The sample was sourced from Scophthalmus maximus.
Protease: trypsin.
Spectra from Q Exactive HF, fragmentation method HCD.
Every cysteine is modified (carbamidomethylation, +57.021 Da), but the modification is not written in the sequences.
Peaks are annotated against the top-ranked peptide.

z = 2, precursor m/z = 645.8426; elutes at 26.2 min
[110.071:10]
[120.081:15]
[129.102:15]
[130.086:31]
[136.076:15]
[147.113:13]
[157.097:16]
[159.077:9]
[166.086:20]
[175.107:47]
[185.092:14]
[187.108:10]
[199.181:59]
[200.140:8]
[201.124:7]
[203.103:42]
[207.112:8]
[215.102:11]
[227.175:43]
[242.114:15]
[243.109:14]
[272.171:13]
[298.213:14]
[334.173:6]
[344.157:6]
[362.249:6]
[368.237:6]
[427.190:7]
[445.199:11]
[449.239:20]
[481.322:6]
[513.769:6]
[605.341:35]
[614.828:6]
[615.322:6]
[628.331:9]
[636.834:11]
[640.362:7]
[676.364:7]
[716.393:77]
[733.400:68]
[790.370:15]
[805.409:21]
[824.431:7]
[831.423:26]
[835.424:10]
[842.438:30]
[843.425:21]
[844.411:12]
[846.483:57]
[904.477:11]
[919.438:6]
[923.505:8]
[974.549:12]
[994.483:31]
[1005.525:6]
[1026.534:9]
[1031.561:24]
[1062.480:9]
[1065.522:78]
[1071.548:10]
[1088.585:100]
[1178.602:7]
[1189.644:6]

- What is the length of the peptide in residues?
  12 residues long.

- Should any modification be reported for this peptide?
  None to report.

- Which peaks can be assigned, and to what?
  120.08 -> Imm-F; 159.08 -> int. TG; 166.09 -> y(1)+; 175.11 -> a(2)+; 185.09 -> b(2)-H2O+; 187.11 -> int. SV; 203.10 -> b(2)+; 242.11 -> b(3)-H2O+; 243.11 -> int. GGQ; 334.17 -> y(3)-H2O+; 344.16 -> int. TGGQ; 427.19 -> b(5)-H2O+; 445.20 -> b(5)+; 449.24 -> y(4)+; 513.77 -> b(10)++; 605.34 -> y(5)+; 636.83 -> prec-H2O++; 733.40 -> y(6)+; 824.43 -> b(8)-H2O+; 846.48 -> y(7)+; 974.55 -> y(8)+; 1026.53 -> b(10)+; 1031.56 -> y(9)+; 1071.55 -> y(10)-NH3+; 1088.59 -> y(10)+

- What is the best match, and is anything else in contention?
  TTGGQIQRPSVF
Posterior probability: 99%

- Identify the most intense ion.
  m/z 1088.585 is y(10)+: the last 10 residues (GGQIQRPSVF), charge 1+.

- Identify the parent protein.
  Ig-like domain-containing protein (A0A8D3AFN8), residues 452 to 463.

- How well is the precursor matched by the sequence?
  Against the calculated m/z of 645.8437, the error is -1.7 ppm.